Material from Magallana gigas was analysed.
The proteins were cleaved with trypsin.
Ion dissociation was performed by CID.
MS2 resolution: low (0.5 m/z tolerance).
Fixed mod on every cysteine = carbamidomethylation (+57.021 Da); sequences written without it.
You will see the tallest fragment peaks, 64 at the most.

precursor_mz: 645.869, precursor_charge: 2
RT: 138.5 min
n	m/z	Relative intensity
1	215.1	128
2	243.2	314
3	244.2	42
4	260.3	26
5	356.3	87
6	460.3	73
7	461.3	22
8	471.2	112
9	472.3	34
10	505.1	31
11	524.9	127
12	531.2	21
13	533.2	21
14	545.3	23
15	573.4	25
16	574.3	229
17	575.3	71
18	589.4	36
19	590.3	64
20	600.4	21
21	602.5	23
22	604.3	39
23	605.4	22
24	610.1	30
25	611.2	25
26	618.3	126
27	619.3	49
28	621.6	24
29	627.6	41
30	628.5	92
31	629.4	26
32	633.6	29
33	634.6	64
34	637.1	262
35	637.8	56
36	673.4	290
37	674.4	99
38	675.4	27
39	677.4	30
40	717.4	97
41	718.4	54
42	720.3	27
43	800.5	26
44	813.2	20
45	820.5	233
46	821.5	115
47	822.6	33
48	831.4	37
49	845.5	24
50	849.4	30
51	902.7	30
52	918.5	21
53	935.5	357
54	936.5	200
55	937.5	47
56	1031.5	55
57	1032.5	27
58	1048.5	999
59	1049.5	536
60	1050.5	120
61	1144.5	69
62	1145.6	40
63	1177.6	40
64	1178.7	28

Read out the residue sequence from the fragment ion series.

Since the precursor at m/z 645.869 has charge 2+, its neutral mass is 1289.723 Da.

From the C-terminus, the y series, with water plus one proton (19.018) as its origin:
y(n) 460.3: +441.3 = a gap of unknown composition
y(n) 574.3: +114.0 = N
y(n) 673.4: +99.1 = V
y(n) 820.5: +147.1 = F
y(n) 935.5: +115.0 = D
y(n) 1048.5: +113.0 = L/I
y(n) 1177.6: +129.1 = E
From the last y ion up to MH+: 113.1 = L/I

Start at 1.007 (a proton) and follow the b series from the N-terminus:
b2 243.2: +242.2 = a gap consistent with E + L/I, or K/Q + N
b4 471.2: +228.0 = a gap consistent with D + L/I, or E + V, or M + P, or N + N
b5 618.3: +147.1 = F
b6 717.4: +99.1 = V
b7 831.4: +114.0 = N
b9 1031.5: +200.1 = a gap consistent with A + E, or L/I + S, or T + V
b10 1144.5: +113.0 = L/I
MH+ - H2O - last b ion: 128.2 = K/Q

Sequence with mass gaps: LELDFVN<gap 200.1>L(K/Q). Read L as L or I.

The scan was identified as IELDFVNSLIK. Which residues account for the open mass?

Gap 200.1 -> SL (200.116)
The whole peptide comes to 1289.723 Da, against 1289.723 measured.

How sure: almost certain, 99%
Fragment matches:
215.1,a(2)
243.2,b(2)
356.3,b(3) or y(3)-NH3
460.3,y(4)
461.3,y(4)+i
471.2,b(4)
472.3,b(4)+i
524.9,y(9)²⁺
574.3,y(5)
575.3,y(5)+i
589.4,y(10)²⁺
590.3,a(5)
618.3,b(5)
619.3,b(5)+i
637.1,parent-H2O²⁺
673.4,y(6)
674.4,y(6)+i
717.4,b(6)
718.4,b(6)+i
820.5,y(7)
821.5,y(7)+i
831.4,b(7)
935.5,y(8)
936.5,y(8)+i
1031.5,b(9)
1032.5,b(9)+i
1048.5,y(9)
1049.5,y(9)+i
1144.5,b(10)
1145.6,b(10)+i
1177.6,y(10)
1178.7,y(10)+i